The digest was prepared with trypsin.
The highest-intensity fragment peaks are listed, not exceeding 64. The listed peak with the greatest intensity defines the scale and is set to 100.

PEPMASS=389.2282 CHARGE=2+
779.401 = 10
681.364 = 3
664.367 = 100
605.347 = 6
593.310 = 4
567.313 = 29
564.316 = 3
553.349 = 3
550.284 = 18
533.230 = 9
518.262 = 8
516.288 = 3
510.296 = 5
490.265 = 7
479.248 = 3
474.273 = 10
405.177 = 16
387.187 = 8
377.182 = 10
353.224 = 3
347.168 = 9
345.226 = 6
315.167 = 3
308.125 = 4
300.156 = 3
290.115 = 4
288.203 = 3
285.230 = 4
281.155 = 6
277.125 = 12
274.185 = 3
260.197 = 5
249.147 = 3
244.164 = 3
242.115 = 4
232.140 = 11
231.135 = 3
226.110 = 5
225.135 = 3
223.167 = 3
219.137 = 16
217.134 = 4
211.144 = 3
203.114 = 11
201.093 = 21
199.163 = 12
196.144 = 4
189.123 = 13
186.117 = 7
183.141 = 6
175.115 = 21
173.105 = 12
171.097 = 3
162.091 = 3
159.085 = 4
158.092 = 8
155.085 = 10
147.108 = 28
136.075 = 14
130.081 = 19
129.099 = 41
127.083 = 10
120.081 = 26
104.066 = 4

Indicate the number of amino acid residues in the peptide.
Number of residues: 7.

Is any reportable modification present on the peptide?
No, none to report.

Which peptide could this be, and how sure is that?
LPGSYIK (0.90)

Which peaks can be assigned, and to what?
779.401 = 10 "?"
681.364 = 3 "?"
664.367 = 100 "y6"
605.347 = 6 "?"
593.310 = 4 "?"
567.313 = 29 "y5"
564.316 = 3 "?"
553.349 = 3 "?"
550.284 = 18 "y5-NH3"
533.230 = 9 "?"
518.262 = 8 "b5"
516.288 = 3 "?"
510.296 = 5 "y4"
490.265 = 7 "a5"
479.248 = 3 "?"
474.273 = 10 "?"
405.177 = 16 "int(PGSY)"
387.187 = 8 "?"
377.182 = 10 "?"
353.224 = 3 "?"
347.168 = 9 "?"
345.226 = 6 "?"
315.167 = 3 "?"
308.125 = 4 "int(GSY)"
300.156 = 3 "?"
290.115 = 4 "int(GSY-H2O)"
288.203 = 3 "?"
285.230 = 4 "?"
281.155 = 6 "?"
277.125 = 12 "?"
274.185 = 3 "?"
260.197 = 5 "y2"
249.147 = 3 "?"
244.164 = 3 "?"
242.115 = 4 "int(PGS)"
232.140 = 11 "?"
231.135 = 3 "?"
226.110 = 5 "?"
225.135 = 3 "?"
223.167 = 3 "?"
219.137 = 16 "?"
217.134 = 4 "?"
211.144 = 3 "b2"
203.114 = 11 "?"
201.093 = 21 "?"
199.163 = 12 "?"
196.144 = 4 "?"
189.123 = 13 "?"
186.117 = 7 "?"
183.141 = 6 "?"
175.115 = 21 "?"
173.105 = 12 "?"
171.097 = 3 "?"
162.091 = 3 "?"
159.085 = 4 "?"
158.092 = 8 "?"
155.085 = 10 "?"
147.108 = 28 "?"
136.075 = 14 "Imm-Y"
130.081 = 19 "?"
129.099 = 41 "?"
127.083 = 10 "?"
120.081 = 26 "?"
104.066 = 4 "?"

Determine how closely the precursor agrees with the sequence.
With a calculated m/z of 389.2289, the error comes to -1.8 ppm.

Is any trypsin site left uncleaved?
No, none.